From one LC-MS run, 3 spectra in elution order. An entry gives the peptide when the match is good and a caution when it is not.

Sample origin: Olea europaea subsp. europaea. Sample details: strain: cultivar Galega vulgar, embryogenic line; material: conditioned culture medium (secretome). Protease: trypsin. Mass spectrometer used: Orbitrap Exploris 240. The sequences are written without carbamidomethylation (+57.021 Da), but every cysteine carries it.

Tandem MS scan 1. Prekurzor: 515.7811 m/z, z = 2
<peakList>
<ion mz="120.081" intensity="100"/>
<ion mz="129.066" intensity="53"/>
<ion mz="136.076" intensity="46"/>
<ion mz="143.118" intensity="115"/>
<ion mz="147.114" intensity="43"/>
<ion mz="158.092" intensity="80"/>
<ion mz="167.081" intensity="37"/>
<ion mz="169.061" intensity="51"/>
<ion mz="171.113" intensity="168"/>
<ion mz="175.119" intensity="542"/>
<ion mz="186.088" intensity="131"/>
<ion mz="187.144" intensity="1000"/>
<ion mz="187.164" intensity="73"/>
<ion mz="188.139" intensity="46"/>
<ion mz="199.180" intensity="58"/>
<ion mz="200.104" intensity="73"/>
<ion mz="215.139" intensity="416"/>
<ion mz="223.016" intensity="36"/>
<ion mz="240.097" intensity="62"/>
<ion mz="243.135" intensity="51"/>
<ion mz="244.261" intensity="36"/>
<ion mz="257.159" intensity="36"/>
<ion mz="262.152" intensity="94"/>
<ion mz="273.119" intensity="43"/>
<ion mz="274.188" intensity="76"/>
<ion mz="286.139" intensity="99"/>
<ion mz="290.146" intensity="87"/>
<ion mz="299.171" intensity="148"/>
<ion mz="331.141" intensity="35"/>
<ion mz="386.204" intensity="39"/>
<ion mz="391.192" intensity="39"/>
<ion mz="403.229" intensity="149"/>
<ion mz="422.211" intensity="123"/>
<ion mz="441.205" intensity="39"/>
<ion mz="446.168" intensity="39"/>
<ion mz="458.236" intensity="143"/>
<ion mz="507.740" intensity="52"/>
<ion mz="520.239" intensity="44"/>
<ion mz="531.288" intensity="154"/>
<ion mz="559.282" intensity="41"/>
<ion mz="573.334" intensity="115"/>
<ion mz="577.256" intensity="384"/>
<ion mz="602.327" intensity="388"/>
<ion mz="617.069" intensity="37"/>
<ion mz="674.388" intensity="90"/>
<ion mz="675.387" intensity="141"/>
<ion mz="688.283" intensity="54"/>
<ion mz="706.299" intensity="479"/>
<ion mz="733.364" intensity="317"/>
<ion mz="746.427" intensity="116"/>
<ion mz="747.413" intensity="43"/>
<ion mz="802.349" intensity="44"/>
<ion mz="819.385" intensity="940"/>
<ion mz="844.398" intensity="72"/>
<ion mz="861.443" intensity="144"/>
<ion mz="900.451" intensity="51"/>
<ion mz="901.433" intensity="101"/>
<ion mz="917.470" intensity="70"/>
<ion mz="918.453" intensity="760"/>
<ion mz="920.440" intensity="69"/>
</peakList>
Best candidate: IGDATAVEVR (confidence 0.95)
Annotated peaks: y1 = 175.119, y2 = 274.188, y3 = 403.229, y5 = 573.334, y6 = 674.388, y9 = 917.470, b2 = 171.113, b3 = 286.139, y1-NH3 = 158.092, y2-NH3 = 257.159, y3-NH3 = 386.204, y8-NH3(2+) = 422.211, a2 = 143.118
Apparently also in the isolation window: IGQMAQIDR, 2+, precursor 516.27. Ions: y2 = 290.146, b3 = 299.171, y4 = 531.288, y5 = 602.327, y6 = 733.364

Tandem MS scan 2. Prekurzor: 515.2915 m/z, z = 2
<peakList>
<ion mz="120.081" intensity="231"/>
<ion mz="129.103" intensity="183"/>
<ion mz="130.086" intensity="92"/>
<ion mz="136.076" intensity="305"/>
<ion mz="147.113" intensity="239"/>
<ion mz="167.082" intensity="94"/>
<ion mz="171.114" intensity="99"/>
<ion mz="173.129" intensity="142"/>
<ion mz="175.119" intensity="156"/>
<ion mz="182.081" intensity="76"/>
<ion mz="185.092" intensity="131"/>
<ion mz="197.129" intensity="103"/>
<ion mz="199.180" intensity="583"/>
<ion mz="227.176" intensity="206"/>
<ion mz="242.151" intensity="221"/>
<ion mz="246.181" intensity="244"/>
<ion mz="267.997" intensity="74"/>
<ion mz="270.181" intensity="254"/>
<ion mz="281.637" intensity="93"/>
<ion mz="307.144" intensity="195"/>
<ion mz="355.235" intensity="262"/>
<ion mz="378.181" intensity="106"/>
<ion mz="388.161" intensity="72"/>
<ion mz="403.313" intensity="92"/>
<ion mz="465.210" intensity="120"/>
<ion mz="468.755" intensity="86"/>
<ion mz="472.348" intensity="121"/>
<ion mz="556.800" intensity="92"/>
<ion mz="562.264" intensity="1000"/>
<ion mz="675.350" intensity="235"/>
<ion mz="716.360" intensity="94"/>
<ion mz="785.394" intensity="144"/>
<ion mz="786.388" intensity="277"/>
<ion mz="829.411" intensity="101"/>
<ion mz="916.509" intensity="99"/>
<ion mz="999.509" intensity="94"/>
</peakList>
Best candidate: LLQLPSACK (confidence 0.99)
Annotated peaks: y1 = 147.113, y2 = 307.144, y3 = 378.181, y4 = 465.210, y5 = 562.264, y5(2+) = 281.637, y6 = 675.350, b2 = 227.176, b3 = 355.235, y1-H2O = 129.103, y1-NH3 = 130.086, y7-H2O = 785.394, y7-NH3 = 786.388, a2 = 199.180, PS-H2O internal = 167.082, PS internal = 185.092, LQ internal = 242.151

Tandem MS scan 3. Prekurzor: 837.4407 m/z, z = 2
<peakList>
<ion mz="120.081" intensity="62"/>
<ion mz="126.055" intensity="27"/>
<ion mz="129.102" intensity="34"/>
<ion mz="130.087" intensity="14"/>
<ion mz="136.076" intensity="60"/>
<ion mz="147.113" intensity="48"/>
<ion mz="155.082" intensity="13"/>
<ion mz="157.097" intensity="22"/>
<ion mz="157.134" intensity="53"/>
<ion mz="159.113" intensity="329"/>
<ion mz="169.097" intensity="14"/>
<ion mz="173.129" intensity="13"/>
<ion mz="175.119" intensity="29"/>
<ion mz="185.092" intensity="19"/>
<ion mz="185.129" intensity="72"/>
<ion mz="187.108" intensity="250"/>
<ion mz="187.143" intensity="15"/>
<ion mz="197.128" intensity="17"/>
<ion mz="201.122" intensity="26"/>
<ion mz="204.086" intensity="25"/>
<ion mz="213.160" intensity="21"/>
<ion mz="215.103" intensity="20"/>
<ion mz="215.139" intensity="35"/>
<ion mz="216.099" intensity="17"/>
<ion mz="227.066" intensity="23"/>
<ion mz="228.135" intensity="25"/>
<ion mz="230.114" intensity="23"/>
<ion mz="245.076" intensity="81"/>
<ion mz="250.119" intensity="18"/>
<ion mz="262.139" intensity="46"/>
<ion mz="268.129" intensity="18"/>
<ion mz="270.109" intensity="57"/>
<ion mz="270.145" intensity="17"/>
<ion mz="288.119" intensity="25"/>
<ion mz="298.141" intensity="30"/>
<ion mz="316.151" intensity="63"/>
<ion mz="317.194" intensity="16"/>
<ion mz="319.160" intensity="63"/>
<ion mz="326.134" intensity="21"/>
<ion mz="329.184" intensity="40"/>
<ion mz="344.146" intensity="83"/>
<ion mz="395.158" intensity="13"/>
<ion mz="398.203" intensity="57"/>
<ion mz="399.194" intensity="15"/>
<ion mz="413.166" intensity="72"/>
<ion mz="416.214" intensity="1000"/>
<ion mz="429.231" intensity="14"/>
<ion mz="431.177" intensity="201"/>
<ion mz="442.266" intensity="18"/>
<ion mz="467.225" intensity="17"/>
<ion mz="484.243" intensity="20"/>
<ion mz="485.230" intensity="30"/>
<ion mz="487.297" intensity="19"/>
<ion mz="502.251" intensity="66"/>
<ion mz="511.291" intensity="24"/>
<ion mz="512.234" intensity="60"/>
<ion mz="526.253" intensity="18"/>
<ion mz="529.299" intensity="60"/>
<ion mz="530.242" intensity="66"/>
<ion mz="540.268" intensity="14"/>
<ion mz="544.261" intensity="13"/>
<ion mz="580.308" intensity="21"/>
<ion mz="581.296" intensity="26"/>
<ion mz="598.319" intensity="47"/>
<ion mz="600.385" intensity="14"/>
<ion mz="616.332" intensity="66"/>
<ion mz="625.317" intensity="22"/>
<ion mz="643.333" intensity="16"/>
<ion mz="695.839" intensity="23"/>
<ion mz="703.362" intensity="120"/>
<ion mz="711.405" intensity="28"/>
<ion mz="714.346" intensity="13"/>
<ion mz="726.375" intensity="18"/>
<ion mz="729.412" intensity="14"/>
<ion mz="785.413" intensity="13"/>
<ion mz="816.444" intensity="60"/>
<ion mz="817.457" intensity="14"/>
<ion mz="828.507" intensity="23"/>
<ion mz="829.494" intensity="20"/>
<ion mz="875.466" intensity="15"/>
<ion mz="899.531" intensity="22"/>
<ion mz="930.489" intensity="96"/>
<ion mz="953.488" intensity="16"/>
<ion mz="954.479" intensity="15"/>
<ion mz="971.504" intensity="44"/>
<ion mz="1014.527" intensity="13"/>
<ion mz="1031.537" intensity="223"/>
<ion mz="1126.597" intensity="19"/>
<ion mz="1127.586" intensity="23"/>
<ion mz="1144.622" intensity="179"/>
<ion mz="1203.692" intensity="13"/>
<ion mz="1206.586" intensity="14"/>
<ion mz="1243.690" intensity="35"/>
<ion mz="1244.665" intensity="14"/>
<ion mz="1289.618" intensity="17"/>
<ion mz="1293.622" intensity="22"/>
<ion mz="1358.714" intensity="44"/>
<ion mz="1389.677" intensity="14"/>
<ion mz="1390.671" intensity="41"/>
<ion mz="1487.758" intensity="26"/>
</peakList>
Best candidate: EVSDVPTVNSKTIER (confidence 0.50)
Annotated peaks: y1 = 175.119, y10 = 1144.622, y11 = 1243.690, y12 = 1358.714, b3 = 316.151, b4 = 431.177, b5 = 530.242, y10-H2O = 1126.597, y10-NH3 = 1127.586, b3-H2O = 298.141, b4-H2O = 413.166, b5-H2O = 512.234, a2 = 201.122, a5 = 502.251